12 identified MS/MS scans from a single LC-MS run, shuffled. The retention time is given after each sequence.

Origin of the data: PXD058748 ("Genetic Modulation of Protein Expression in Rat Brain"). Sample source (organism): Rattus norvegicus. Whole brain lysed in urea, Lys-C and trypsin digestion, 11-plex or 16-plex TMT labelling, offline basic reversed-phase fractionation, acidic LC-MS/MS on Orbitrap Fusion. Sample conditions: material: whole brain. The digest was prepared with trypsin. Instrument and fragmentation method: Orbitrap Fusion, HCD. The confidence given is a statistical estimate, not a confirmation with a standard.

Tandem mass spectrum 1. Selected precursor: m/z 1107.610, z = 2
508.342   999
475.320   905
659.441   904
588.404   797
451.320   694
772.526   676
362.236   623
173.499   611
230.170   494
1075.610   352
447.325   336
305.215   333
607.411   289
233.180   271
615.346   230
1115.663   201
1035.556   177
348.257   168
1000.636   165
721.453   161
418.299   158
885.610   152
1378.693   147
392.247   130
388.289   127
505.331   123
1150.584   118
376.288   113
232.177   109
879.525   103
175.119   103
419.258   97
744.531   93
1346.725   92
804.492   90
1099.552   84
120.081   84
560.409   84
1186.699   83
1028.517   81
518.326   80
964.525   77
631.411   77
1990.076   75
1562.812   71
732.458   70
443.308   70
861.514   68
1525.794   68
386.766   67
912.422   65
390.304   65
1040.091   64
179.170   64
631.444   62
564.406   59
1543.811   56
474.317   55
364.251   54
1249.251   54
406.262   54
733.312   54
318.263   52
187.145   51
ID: [+304.2071]-GIIAILDDAC[+57.0215]M[+15.9949]NVGK[+304.2071], probability 99%
Annotation: intact tag at 305.22, b1+ at 362.24, a2+ at 447.33, y1+ at 451.32, b2+ at 475.32, y2+ at 508.34, a3+ at 560.41, b3+ at 588.40, y3+ at 607.41, a4+ at 631.44, b4+ at 659.44, y4+ at 721.45, a5+ at 744.53, b5+ at 772.53, y5-CH4SO+ at 804.49, b6+ at 885.61, y6-CH4SO+ at 964.53, b7+ at 1000.64, y6+ at 1028.52, y7-CH4SO+ at 1035.56, precursor-CH4SO++ at 1075.61, y7+ at 1099.55, b8+ at 1115.66, y8-CH4SO+ at 1150.58, b9+ at 1186.70, b10+ at 1346.73, y10-CH4SO+ at 1378.69, b12-CH4SO+ at 1543.81, y12-CH4SO+ at 1562.81
Retention time: 93.8 min

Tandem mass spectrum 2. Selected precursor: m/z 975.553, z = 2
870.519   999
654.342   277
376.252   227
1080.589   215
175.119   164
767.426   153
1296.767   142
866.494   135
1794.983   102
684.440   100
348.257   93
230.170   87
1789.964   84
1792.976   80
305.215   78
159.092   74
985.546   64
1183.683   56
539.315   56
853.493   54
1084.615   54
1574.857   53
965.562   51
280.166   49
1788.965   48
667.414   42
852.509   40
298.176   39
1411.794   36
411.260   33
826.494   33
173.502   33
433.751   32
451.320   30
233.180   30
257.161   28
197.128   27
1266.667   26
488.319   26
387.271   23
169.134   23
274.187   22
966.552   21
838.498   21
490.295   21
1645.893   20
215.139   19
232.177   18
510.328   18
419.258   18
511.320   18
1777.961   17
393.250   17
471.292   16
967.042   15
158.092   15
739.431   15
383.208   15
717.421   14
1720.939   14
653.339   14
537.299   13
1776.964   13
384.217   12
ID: [+304.2071]-AYDLVVDWPVTLVR, probability 99%
Annotation: y1-NH3+ at 158.09, immonium W at 159.09, internal-PV-CO at 169.13, y1+ at 175.12, internal-PV at 197.13, internal-TL at 215.14, y2-NH3+ at 257.16, y2+ at 274.19, internal-PVT-H2O at 280.17, internal-PVT at 298.18, intact tag at 305.22, a1+ at 348.26, b1+ at 376.25, internal-WPV at 383.21, y3+ at 387.27, internal-PVTL at 411.26, y4-NH3+ at 471.29, y4+ at 488.32, internal-PVTLV at 510.33, a2+ at 511.32, b2+ at 539.32, b3+ at 654.34, y6-NH3+ at 667.41, y6+ at 684.44, a4+ at 739.43, b4+ at 767.43, a5+ at 838.50, y7-H2O+ at 852.51, y7-NH3+ at 853.49, b5+ at 866.49, y7+ at 870.52, b6+ at 965.56, precursor-H2O++ at 966.55, precursor-NH3++ at 967.04, y8+ at 985.55, b7+ at 1080.59, y9+ at 1084.62, y10+ at 1183.68, b8+ at 1266.67, y11+ at 1296.77, y12+ at 1411.79, y13+ at 1574.86
Retention time: 95.8 min

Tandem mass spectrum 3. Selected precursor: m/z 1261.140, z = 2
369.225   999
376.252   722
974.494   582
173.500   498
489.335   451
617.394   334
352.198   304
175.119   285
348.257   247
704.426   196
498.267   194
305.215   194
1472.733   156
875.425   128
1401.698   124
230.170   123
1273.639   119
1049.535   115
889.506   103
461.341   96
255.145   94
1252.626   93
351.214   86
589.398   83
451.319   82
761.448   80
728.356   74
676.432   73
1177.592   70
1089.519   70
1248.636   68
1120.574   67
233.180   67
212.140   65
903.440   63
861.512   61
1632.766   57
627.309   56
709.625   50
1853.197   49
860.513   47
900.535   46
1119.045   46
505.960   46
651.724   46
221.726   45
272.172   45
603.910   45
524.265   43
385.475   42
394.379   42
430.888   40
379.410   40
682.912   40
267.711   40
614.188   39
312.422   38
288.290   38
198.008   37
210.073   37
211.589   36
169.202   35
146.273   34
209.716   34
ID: [+304.2071]-ALQSGQC[+57.0215]AGAALDVFTEEPPR, probability 99%
Annotation: y1+ at 175.12, y2-NH3+ at 255.15, y2+ at 272.17, intact tag at 305.22, a1+ at 348.26, y3-H2O+ at 351.21, y3-NH3+ at 352.20, y3+ at 369.23, b1+ at 376.25, a2+ at 461.34, b2+ at 489.34, y4+ at 498.27, a3+ at 589.40, b3+ at 617.39, y5+ at 627.31, a4+ at 676.43, b4+ at 704.43, y6+ at 728.36, b5+ at 761.45, a6+ at 861.51, y7+ at 875.43, b6+ at 889.51, y8+ at 974.49, b7+ at 1049.54, y9+ at 1089.52, b8+ at 1120.57, b9+ at 1177.59, b10+ at 1248.64, precursor-NH3++ at 1252.63, y11+ at 1273.64, y13+ at 1401.70, y14+ at 1472.73, y15+ at 1632.77
Retention time: 73.3 min

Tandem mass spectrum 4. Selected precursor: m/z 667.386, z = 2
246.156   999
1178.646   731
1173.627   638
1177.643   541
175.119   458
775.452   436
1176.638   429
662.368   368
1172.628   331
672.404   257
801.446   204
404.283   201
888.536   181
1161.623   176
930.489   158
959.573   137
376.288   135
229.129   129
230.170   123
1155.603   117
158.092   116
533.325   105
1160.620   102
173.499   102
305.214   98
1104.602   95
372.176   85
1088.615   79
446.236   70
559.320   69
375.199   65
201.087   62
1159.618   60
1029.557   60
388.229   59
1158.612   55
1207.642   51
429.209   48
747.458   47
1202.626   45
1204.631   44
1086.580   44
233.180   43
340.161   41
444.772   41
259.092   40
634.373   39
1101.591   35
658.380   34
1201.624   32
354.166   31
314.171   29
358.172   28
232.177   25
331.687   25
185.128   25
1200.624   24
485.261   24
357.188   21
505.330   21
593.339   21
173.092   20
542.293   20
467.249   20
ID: [+304.2071]-VEELLAEAR, probability 99%
Annotation: y1-NH3+ at 158.09, internal-AE-CO at 173.09, y1+ at 175.12, internal-LA at 185.13, internal-AE at 201.09, y2-NH3+ at 229.13, y2+ at 246.16, internal-EE at 259.09, intact tag at 305.21, internal-LAE at 314.17, internal-EEL-H2O at 354.17, y3-H2O+ at 357.19, y3-NH3+ at 358.17, internal-EEL at 372.18, y3+ at 375.20, a1+ at 376.29, b1+ at 404.28, y4-NH3+ at 429.21, y4+ at 446.24, internal-EELL at 485.26, a2+ at 505.33, b2+ at 533.33, y5-NH3+ at 542.29, y5+ at 559.32, a3+ at 634.37, precursor-H2O++ at 658.38, b3+ at 662.37, y6+ at 672.40, a4+ at 747.46, b4+ at 775.45, y7+ at 801.45, b5+ at 888.54, y8+ at 930.49, b6+ at 959.57, b7+ at 1088.62
Retention time: 68.0 min

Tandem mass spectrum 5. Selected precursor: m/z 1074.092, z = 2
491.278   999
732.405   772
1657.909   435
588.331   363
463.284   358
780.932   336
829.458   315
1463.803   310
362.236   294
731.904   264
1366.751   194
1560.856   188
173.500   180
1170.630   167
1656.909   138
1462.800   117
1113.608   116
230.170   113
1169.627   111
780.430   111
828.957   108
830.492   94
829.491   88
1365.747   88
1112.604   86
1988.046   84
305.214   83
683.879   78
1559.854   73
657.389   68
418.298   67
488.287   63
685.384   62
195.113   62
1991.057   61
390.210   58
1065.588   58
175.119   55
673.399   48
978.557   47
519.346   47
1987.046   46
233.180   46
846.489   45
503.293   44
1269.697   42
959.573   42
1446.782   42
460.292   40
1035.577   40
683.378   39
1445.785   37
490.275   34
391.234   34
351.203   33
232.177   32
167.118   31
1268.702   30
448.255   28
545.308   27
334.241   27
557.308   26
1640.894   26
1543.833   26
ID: [+304.2071]-GEPPPPVGPGEGVGLLGTGR, probability 99%
Annotation: internal-PP-CO at 167.12, y1+ at 175.12, internal-PP at 195.11, intact tag at 305.21, a1+ at 334.24, internal-PPVG at 351.20, b1+ at 362.24, y4+ at 390.21, internal-PPPV at 391.23, internal-PPPVG at 448.26, a2+ at 463.28, internal-PPPPV at 488.29, b2+ at 491.28, y5+ at 503.29, internal-PPPPVG at 545.31, b3+ at 588.33, a4+ at 657.39, y7+ at 673.40, y15++ at 683.38, b4+ at 685.38, y16++ at 731.90, y17++ at 780.43, y18++ at 828.96, y9+ at 829.49, y9+ 13C at 830.49, b7+ at 978.56, b8+ at 1035.58, precursor-NH3++ at 1065.59, y12+ at 1112.60, y12+ 13C at 1113.61, y13+ at 1169.63, y14+ at 1268.70, y14+ 13C at 1269.70, y15+ at 1365.75, y16-NH3+ at 1445.79, y16-NH3+ 13C at 1446.78, y16+ at 1462.80, y17+ at 1559.85, y18+ at 1656.91
Retention time: 62.1 min

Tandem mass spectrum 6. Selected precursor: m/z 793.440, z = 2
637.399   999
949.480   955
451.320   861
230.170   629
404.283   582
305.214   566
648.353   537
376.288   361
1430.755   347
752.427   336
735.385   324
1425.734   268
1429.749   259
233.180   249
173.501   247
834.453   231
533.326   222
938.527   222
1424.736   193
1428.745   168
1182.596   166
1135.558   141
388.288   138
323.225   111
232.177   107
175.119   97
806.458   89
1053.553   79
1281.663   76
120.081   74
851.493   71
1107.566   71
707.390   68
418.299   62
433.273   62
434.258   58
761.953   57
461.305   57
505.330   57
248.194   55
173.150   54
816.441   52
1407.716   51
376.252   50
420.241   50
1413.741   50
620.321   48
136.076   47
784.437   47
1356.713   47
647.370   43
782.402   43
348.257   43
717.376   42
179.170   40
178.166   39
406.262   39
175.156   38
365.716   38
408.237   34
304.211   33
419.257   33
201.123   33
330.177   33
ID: [+304.2071]-VEDSVDWK[+304.2071], probability 99%
Annotation: intact tag at 305.21, a1+ at 376.29, b1+ at 404.28, y1+ at 451.32, a2+ at 505.33, b2+ at 533.33, y2+ at 637.40, b3+ at 648.35, a4+ at 707.39, b4-H2O+ at 717.38, b4+ at 735.39, y3+ at 752.43, precursor-H2O++ at 784.44, a5+ at 806.46, b5-H2O+ at 816.44, b5+ at 834.45, y4+ at 851.49, y5+ at 938.53, b6+ at 949.48, y6+ at 1053.55, a7+ at 1107.57, b7+ at 1135.56, y7+ at 1182.60
Retention time: 48.4 min

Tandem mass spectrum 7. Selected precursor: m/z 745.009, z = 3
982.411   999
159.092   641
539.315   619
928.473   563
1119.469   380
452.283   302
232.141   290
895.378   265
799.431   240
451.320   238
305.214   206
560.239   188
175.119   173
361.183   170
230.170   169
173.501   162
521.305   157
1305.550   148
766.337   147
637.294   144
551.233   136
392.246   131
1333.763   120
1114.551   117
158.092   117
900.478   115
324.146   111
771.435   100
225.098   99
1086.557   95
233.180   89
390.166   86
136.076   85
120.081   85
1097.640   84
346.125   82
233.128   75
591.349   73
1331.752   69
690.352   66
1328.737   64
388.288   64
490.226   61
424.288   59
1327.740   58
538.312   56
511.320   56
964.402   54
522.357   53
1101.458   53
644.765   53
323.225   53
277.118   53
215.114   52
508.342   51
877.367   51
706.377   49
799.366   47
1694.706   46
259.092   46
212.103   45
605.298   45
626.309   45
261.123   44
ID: [+304.2071]-FSPYEWHSEEFEEGR, probability 99%
Annotation: immonium F at 120.08, immonium Y at 136.08, y1-NH3+ at 158.09, immonium W at 159.09, y1+ at 175.12, y2-NH3+ at 215.11, internal-HS at 225.10, y2+ at 232.14, internal-PY-CO at 233.13, internal-EE at 259.09, internal-PY at 261.12, internal-EF at 277.12, intact tag at 305.21, internal-WH at 324.15, internal-SEE at 346.13, y3+ at 361.18, internal-PYE at 390.17, a1+ at 424.29, b1+ at 452.28, y4+ at 490.23, a2+ at 511.32, b2-H2O+ at 521.31, b2+ at 539.32, y9-H2O++ at 551.23, y9++ at 560.24, b7++ at 626.31, y5+ at 637.29, y10-NH3++ at 644.77, y6+ at 766.34, a4+ at 771.44, b4+ at 799.43, y7-H2O+ at 877.37, y7+ at 895.38, a5+ at 900.48, b5+ at 928.47, y8-H2O+ at 964.40, y8+ at 982.41, a6+ at 1086.56, y9-H2O+ at 1101.46, b6+ at 1114.55, y9+ at 1119.47, y10+ at 1305.55, y13+ at 1694.71
Retention time: 56.8 min

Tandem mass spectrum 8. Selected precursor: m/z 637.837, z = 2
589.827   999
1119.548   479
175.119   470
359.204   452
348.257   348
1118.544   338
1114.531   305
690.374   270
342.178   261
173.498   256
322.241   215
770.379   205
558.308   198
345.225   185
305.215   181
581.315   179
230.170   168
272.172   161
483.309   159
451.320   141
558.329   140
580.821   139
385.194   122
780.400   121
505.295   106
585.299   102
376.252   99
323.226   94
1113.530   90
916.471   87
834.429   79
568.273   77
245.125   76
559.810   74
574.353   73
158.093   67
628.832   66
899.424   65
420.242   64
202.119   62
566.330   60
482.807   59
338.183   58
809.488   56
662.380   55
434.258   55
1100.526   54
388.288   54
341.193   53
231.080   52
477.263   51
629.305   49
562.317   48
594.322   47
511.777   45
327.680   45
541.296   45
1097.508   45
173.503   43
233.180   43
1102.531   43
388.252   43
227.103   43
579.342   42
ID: [+304.2071]-AEGQPEPSR, probability 98%
Annotation: y1-NH3+ at 158.09, y1+ at 175.12, y2-NH3+ at 245.13, intact tag at 305.22, y3-H2O+ at 341.19, y3-NH3+ at 342.18, a1+ at 348.26, y3+ at 359.20, b1+ at 376.25, b2+ at 505.30, b3+ at 562.32, y5-NH3+ at 568.27, y5+ at 585.30, precursor-H2O++ at 628.83, a4+ at 662.38, b4+ at 690.37, y7+ at 770.38, y8+ at 899.42, b6+ at 916.47
Retention time: 12.7 min

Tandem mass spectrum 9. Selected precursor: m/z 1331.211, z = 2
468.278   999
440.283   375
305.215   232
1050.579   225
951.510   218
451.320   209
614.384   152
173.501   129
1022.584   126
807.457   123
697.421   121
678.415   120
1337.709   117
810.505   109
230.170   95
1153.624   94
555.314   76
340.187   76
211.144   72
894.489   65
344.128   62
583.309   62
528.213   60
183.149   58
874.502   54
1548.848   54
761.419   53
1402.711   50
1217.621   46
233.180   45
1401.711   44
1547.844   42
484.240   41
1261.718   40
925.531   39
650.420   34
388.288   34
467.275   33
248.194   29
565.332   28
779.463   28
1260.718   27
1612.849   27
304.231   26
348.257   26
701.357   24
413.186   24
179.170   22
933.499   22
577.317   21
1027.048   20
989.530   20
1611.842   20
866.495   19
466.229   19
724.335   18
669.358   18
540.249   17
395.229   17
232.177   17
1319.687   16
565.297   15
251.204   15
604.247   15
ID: [+304.2071]-YPLESGVPLPSPMDLM[+15.9949]YK[+304.2071], probability 99%
Annotation: internal-PL-CO at 183.15, internal-PL at 211.14, intact tag at 305.22, internal-PLE at 340.19, internal-PMD at 344.13, internal-PLPS at 395.23, internal-PSPM at 413.19, a1+ at 440.28, y1+ at 451.32, b1+ at 468.28, internal-PLESG at 484.24, internal-PSPMD at 528.21, b2+ at 565.33, internal-PLESGV at 583.31, internal-PMDLM[+15.9949] at 604.25, y2+ at 614.38, a3+ at 650.42, y9-CH4SO++ at 669.36, b3+ at 678.42, y3-CH4SO+ at 697.42, y9++ at 701.36, y3+ at 761.42, a4+ at 779.46, b4+ at 807.46, y4-CH4SO+ at 810.51, a5+ at 866.50, y4+ at 874.50, b5+ at 894.49, y5-CH4SO+ at 925.53, b6-H2O+ at 933.50, b6+ at 951.51, y5+ at 989.53, a7+ at 1022.58, b7+ at 1050.58, y7-CH4SO+ at 1153.62, y7+ at 1217.62, b9+ at 1260.72, b9+ 13C at 1261.72, y9-CH4SO+ at 1337.71, y9+ at 1401.71, y9+ 13C at 1402.71, y11-CH4SO+ at 1547.84, y11-CH4SO+ 13C at 1548.85, y11+ at 1611.84, y11+ 13C at 1612.85
Retention time: 93.2 min

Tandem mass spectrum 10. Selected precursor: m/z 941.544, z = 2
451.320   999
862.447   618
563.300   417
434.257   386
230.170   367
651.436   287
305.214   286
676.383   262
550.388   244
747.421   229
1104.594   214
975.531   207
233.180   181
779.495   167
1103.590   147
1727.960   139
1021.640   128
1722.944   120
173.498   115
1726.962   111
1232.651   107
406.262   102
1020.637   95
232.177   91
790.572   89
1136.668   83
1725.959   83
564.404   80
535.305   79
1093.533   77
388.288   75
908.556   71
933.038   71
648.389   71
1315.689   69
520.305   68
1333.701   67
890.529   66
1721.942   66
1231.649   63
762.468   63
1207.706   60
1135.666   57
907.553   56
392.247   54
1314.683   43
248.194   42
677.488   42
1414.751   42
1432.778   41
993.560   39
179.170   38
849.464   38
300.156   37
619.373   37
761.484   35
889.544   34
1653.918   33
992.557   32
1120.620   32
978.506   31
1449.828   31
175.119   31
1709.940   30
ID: [+304.2071]-EELADLQQTVK[+304.2071], probability 99%
Annotation: internal-LAD at 300.16, intact tag at 305.21, a1+ at 406.26, b1+ at 434.26, y1+ at 451.32, a2+ at 535.31, y2+ at 550.39, b2+ at 563.30, a3+ at 648.39, y3+ at 651.44, b3+ at 676.38, b4+ at 747.42, y4-H2O+ at 761.48, y4-NH3+ at 762.47, y4+ at 779.50, b5+ at 862.45, y5-H2O+ at 889.54, y5-NH3+ at 890.53, y5+ at 907.55, b6+ at 975.53, y6+ at 1020.64, b7+ at 1103.59, y7+ at 1135.67, b8+ at 1231.65, b9-H2O+ at 1314.68, b9-H2O+ 13C at 1315.69, b10-NH3+ at 1414.75
Retention time: 57.1 min

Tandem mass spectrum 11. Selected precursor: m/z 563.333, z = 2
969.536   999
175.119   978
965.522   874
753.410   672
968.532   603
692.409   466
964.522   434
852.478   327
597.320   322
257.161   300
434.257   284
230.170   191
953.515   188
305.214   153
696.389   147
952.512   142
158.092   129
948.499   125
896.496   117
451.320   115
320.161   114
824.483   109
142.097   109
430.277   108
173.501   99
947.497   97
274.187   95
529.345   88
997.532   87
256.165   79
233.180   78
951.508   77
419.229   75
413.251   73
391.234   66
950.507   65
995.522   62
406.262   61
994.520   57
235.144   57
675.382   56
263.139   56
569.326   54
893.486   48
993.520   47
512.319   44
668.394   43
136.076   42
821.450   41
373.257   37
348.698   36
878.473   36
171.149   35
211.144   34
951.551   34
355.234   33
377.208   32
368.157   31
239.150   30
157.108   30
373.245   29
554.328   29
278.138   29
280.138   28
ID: [+304.2071]-EYVGVVR, probability 99%
Annotation: immonium Y at 136.08, y1-H2O+ at 157.11, y1-NH3+ at 158.09, y1+ at 175.12, internal-YV-CO at 235.14, internal-VGV at 256.17, y2-NH3+ at 257.16, internal-YV at 263.14, y2+ at 274.19, intact tag at 305.21, internal-YVG at 320.16, internal-VGVV at 355.23, y3+ at 373.26, a1+ at 406.26, y4-NH3+ at 413.25, internal-YVGV at 419.23, y4+ at 430.28, b1+ at 434.26, y5-NH3+ at 512.32, y5+ at 529.35, precursor-H2O++ at 554.33, a2+ at 569.33, b2+ at 597.32, a3+ at 668.39, y6-NH3+ at 675.38, y6+ at 692.41, b3+ at 696.39, b4+ at 753.41, a5+ at 824.48, b5+ at 852.48, b6+ at 951.55
Retention time: 27.0 min

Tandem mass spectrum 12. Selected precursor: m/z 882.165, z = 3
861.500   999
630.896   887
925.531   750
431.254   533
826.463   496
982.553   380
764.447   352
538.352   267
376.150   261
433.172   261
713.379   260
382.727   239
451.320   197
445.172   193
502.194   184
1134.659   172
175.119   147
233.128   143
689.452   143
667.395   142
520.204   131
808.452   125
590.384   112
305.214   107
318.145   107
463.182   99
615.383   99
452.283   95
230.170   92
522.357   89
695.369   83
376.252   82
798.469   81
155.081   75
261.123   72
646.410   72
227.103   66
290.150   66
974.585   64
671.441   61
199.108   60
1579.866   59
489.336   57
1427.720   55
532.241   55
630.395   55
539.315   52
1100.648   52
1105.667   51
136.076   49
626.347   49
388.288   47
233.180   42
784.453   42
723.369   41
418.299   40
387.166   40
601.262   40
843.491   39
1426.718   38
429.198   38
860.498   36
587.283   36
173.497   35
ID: [+304.2071]-FSSSIVGPYDSIILPPESK[+304.2071], probability 99%
Annotation: immonium Y at 136.08, internal-GP at 155.08, internal-PE-CO at 199.11, internal-PE at 227.10, internal-PY-CO at 233.13, internal-PY at 261.12, intact tag at 305.21, internal-GPY at 318.15, internal-PYD at 376.15, y4++ at 382.73, y5++ at 431.25, internal-GPYD at 433.17, y1+ at 451.32, b1+ at 452.28, internal-PYDS at 463.18, y2+ at 538.35, b2+ at 539.32, b3+ at 626.35, y3+ at 667.40, b4-H2O+ at 695.37, b4+ at 713.38, y4+ at 764.45, a5+ at 798.47, b5-H2O+ at 808.45, b5+ at 826.46, y5-H2O+ at 843.49, y5+ at 861.50, b6+ at 925.53, y6+ at 974.59, b7+ at 982.55, b11-H2O+ at 1426.72, b11-H2O+ 13C at 1427.72
Retention time: 92.5 min